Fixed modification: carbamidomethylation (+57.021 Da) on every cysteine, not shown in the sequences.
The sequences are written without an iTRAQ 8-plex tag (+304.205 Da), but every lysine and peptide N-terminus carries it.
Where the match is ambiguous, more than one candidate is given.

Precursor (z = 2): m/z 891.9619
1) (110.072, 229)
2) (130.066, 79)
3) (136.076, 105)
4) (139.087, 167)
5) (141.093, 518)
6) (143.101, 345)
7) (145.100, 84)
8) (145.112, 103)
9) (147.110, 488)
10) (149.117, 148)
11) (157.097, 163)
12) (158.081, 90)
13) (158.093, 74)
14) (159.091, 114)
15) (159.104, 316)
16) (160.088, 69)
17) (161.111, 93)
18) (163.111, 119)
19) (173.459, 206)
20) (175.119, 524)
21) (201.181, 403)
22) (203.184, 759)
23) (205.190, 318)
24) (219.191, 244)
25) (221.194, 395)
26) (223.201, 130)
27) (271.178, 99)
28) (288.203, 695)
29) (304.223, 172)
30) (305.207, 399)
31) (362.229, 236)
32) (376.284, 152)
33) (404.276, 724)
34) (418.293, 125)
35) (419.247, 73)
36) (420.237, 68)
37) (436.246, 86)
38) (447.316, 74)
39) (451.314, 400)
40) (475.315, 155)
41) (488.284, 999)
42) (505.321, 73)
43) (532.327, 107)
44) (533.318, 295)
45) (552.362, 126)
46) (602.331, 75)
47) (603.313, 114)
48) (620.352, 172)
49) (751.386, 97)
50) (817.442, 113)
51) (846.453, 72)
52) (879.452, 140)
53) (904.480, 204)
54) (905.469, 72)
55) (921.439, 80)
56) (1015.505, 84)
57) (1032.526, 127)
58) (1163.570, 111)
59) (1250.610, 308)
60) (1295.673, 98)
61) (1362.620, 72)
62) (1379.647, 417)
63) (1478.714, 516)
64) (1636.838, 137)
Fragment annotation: y4 488.284; b1 404.276; y2 288.203; y1 175.119; b11-17 1478.714; y12 1379.647; y11 1250.610; b2 533.318; y8 904.480; b3 620.352; a1 376.284; b5 879.452; y9 1032.526; y5 603.313; y7 817.442; y10 1163.570; y2-17 271.178; b4 751.386; y9-17 1015.505; y1-17 158.093; a2 505.321; y12-17 1362.620
Possible identities:
1. VESMQSTLDAEIR [99%]
Modifications: only the fixed ones; Formula: C67[13C]7H127N20[15N]O27S; Monoisotopic mass: 1781.9136 Da; Intensity explained: 43%; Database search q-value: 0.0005; Peptide ends: one end was not made by the enzyme; Order not fixed by the main ion series: T7-L8, A10-E11

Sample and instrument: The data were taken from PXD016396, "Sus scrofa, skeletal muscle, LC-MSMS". The sample was obtained from Sus scrofa domesticus. Conditions of this sample: run type: fraction series; strain: Duroc x Landrace x Large White crossbred; material: longissimus dorsi skeletal muscle; multiplexed diets: control (1.31% lysine), lysine deficiency (0.83% lysine), lysine rescue, pooled reference; fraction: 10. Proteins were proteolysed with trypsin. Fragmentation by HCD; spectra measured on Orbitrap Fusion.